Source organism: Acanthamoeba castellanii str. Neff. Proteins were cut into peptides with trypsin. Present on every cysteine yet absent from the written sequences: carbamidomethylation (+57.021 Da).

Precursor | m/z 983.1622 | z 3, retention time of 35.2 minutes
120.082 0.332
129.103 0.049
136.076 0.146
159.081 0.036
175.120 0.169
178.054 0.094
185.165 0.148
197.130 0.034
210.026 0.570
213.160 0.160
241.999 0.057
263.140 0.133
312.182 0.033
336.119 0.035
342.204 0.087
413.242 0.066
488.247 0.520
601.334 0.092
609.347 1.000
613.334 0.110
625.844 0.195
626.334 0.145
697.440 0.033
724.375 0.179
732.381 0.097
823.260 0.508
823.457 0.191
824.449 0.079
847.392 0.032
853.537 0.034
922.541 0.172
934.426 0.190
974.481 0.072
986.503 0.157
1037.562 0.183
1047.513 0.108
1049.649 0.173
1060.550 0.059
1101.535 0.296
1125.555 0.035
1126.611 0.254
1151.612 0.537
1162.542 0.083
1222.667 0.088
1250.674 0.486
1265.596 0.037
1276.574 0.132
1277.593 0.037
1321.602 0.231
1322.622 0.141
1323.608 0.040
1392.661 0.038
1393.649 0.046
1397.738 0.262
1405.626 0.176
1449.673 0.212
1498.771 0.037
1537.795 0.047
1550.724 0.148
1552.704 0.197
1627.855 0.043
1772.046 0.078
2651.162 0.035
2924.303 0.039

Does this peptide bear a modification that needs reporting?
Yes, modified as follows: acetylation on the N-terminus.

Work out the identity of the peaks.
175.120 -> y1, 312.182 -> y2, 609.347 -> y5, 724.375 -> y6, 986.503 -> y8, 1101.535 -> y9, 1321.602 -> y11, 1392.661 -> y12, 1449.673 -> y13, 1550.724 -> y14, 613.334 -> b5, 823.457 -> b7, 922.541 -> b8, 1037.562 -> b9, 1151.612 -> b10, 1250.674 -> b11, 625.844 -> b11^2, 1397.738 -> b12, 1498.771 -> b13, 1537.795 -> b14-18, 185.165 -> int. IV-28, 213.160 -> int. IV, 263.140 -> int. YV, 336.119 -> int. GYD, 120.082 -> imm. F, 136.076 -> imm. Y

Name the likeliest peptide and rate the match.
(+42.01)-ATLERPIVDNVFTGAGYDYVDPSLHR 0.99

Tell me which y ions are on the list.
y1, y2, y5, y6, y8, y9, y11, y12, y13 and y14.

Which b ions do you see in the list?
b5, b7, b8, b9, b10, b11, b12 and b13.